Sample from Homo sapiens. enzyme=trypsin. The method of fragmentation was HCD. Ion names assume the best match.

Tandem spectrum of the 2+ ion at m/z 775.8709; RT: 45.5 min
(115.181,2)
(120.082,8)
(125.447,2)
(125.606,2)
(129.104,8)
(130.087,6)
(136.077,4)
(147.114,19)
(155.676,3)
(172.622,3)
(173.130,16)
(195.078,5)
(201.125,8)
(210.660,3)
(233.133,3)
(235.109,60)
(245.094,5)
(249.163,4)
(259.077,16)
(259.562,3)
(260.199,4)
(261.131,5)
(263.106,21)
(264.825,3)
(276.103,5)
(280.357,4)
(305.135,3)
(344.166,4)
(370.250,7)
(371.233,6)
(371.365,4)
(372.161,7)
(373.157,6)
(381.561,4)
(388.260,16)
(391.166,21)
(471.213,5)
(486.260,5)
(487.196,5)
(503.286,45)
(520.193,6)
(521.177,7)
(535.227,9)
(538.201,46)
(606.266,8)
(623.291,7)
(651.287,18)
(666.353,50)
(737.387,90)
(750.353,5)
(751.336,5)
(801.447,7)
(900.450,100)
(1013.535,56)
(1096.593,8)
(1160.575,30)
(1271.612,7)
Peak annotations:
ion	m/z
y(1)+	147.114
y(2)+	260.199
y(3)+	388.260
y(4)+	503.286
y(5)+	666.353
y(6)+	737.387
y(7)+	900.450
y(8)+	1013.535
y(9)+	1160.575
b(2)+	263.106
b(3)+	391.166
b(4)+	538.201
b(5)+	651.287
y(1)-H2O+	129.104
y(1)-NH3+	130.087
y(3)-H2O+	370.250
y(3)-NH3+	371.233
y(4)-NH3+	486.260
y(10)-NH3+	1271.612
b(2)-H2O+	245.094
b(3)-H2O+	373.157
b(4)-H2O+	520.193
b(4)-NH3+	521.177
b(6)-CH4SO+	750.353
a(2)+	235.109
a(5)+	623.291
internal M[Oxidation]L-CO	233.133
internal M[Oxidation]L	261.131
internal QM[Oxidation]	276.103
imm. F	120.082
imm. Y	136.077
Peptide matches:
#1 DFQM[Oxidation]LYAYDQLK [almost certain, 99%]
PTMs: oxidation on M4
Matched intensity: 83%
Bonds covered: 10 of 11
Species: Homo sapiens